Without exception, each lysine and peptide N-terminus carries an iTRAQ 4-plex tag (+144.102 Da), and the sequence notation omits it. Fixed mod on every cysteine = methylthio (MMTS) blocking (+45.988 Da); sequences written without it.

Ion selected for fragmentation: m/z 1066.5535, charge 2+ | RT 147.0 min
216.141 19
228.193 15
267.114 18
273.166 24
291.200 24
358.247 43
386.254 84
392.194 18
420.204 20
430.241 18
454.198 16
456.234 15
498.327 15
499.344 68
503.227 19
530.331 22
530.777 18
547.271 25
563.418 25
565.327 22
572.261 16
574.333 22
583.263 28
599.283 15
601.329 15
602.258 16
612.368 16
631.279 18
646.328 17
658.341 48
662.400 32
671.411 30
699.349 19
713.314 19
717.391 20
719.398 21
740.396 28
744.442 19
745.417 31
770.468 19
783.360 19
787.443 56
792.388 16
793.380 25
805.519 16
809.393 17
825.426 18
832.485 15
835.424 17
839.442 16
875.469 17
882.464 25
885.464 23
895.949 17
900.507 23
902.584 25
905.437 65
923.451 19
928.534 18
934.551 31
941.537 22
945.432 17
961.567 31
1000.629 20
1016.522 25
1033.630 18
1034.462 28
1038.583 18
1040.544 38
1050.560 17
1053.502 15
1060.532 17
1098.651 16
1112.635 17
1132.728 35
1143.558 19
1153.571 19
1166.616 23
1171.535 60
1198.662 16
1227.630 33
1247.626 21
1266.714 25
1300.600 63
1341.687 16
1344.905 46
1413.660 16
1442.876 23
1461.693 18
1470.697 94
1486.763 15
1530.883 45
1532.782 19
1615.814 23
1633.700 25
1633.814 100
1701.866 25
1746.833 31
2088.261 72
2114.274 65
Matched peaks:
- y8, 905.437
- y10, 1171.535
- y11, 1300.600
- y12, 1413.660
- y13, 1470.697
- y15, 1746.833
- b2, 273.166
- b3, 386.254
- b4, 499.344
- b5, 662.400
- b8, 961.567
- b10, 1227.630
Possible peptides:
1. AGLLYGLEHELGWETSGR: 0.90
PTMs: only the fixed ones
Elemental formula: C93[13C]3H146N25[15N]O29
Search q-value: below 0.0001
Protein: Carbohydrate kinase family protein (DN052_05620, A0A2W1K6P3)
Protein positions: 258-275
Organism: Acidithiobacillus ferrooxidans
Neutral mass: 2131.092 Da

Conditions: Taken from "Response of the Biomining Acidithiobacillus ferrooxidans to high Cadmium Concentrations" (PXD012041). Sample organism: Acidithiobacillus ferrooxidans ATCC 53993. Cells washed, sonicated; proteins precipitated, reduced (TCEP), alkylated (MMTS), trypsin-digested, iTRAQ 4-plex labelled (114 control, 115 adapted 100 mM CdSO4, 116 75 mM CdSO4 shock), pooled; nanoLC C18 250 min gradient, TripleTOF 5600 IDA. Experimental condition: strain: ATCC 53993; material: cells; itraq mix: control (114), adapted to 100 mM CdSO4 (115), 60 min shock in 75 mM CdSO4 (116). The sample was digested using trypsin. Data were collected on TripleTOF 5600.